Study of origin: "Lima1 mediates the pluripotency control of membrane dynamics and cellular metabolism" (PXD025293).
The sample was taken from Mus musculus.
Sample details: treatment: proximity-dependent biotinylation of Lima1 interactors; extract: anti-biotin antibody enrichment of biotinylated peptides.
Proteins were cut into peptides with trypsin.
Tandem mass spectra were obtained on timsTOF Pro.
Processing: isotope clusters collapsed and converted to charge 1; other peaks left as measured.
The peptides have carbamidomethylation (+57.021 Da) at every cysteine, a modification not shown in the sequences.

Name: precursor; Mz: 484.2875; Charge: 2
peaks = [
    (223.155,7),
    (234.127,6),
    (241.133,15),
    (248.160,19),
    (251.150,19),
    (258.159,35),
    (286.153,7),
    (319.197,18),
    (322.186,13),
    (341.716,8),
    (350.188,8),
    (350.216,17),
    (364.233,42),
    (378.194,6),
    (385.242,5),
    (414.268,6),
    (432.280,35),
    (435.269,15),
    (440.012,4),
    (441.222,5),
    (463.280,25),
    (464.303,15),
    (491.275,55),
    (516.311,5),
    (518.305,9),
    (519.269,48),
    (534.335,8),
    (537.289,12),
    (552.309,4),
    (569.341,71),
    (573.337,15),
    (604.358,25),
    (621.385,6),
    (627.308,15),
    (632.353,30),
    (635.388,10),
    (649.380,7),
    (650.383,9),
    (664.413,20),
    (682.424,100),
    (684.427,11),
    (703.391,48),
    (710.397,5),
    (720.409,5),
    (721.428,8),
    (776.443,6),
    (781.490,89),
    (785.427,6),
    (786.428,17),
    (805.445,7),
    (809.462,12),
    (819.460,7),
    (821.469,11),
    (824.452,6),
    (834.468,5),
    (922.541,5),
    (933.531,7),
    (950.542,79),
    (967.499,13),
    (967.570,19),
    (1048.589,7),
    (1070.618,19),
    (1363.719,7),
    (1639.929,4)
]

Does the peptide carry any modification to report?
None to report.

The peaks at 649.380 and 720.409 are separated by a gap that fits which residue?
The gap equals 71.029 and corresponds to alanine (A), which has a residue mass of 71.037.

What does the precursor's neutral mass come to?
966.560 Da, the result of (m/z minus 1.00728) times 2.

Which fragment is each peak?
y2 248.160 | y3 319.197 | y4 432.280 | y5 569.341 | y6 682.424 | y6^2+ 341.716 | y7 781.490 | b2 286.153 | b5 649.380 | b6 720.409 | b7 821.469 | y4-H2O 414.268 | y5-NH3 552.309 | y6-H2O 664.413 | a2 258.159 | a5 621.385 | p 967.570 | HLA internal 322.186 | VLH internal 350.216 | LHL internal 364.233 | LHLA internal 435.269

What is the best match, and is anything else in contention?
WVLHLATK, 0.99

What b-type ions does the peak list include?
b2, b5, b6 and b7.